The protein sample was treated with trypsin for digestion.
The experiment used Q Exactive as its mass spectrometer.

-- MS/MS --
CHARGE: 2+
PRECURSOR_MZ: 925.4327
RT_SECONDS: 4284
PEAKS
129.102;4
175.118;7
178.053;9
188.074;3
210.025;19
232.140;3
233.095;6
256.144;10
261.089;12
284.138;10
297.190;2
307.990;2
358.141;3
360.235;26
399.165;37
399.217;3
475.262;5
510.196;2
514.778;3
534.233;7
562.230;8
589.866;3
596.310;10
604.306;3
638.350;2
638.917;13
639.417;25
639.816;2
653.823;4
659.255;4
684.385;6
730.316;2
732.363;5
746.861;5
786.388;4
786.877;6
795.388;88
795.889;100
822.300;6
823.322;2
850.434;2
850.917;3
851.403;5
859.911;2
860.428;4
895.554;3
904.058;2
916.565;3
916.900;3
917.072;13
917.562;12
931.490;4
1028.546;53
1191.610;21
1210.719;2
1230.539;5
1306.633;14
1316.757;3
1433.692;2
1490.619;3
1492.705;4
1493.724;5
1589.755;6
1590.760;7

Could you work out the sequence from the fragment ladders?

Precursor record: m/z 925.4327 | charge 2+ | neutral mass 1848.851 Da.

y ladder, read from the C-terminal end, beginning with water plus a proton (19.018):
y1 175.118: +156.100 = R
y2 232.140: +57.022 = G
y3 360.235: +128.095 = K
y4 475.262: +115.027 = D
y5 604.306: +129.044 = E
y6 732.363: +128.057 = Q
y8 931.490: +199.127 = a gap that fits A + K (order open)
y9 1028.546: +97.056 = P
y10 1191.610: +163.064 = Y
y11 1306.633: +115.023 = D
y12 1492.705: +186.072 = W
y13 1589.755: +97.050 = P
MH+ minus the last y ion: 260.10 = a gap that fits L/I + M(+15.99), or P + Y (order open)

b series, N-terminal residue first, counted from a proton (1.007):
b2 261.089: +260.082 = a gap that fits E + M (order open)
b3 358.141: +97.052 = P
b5 659.255: +301.114 = a gap that fits D + W (order open)
b6 822.300: +163.045 = Y
b(n) 1490.619: +668.319 = a stretch that the mass alone does not identify
Gap between the last b ion and the whole peptide (MH+, less water): 341.23 = a stretch that the mass alone does not identify

What the steps support is {260.082}PWDYP{199.127}QEDKGR; they leave the rest open.

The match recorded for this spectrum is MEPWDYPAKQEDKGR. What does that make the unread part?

260.082: ME, 260.083 by calculation
199.127: AK, 199.132 by calculation
Whole peptide: calculated 1848.846 Da, measured 1848.851.

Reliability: 99%
Marked peaks: 175.118 (y1); 232.140 (y2); 233.095 (a2); 256.144 (int. PW-CO); 261.089 (b2); 284.138 (int. PW); 297.190 (int. PAK); 358.141 (b3); 360.235 (y3); 399.165 (int. PWD); 475.262 (y4); 514.778 (y9++); 562.230 (int. PWDY); 596.310 (y10++); 604.306 (y5); 653.823 (y11++); 659.255 (b5); 730.316 (int. PWDYPA); 732.363 (y6); 746.861 (y12++); 786.388 (y13-H2O++); 786.877 (y13-NH3++); 795.388 (y13++); 795.889 (y13++ 13C); 822.300 (b6); 851.403 (y14-NH3++); 859.911 (y14++); 931.490 (y8); 1028.546 (y9); 1191.610 (y10); 1306.633 (y11); 1490.619 (b12); 1492.705 (y12); 1589.755 (y13); 1590.760 (y13 13C)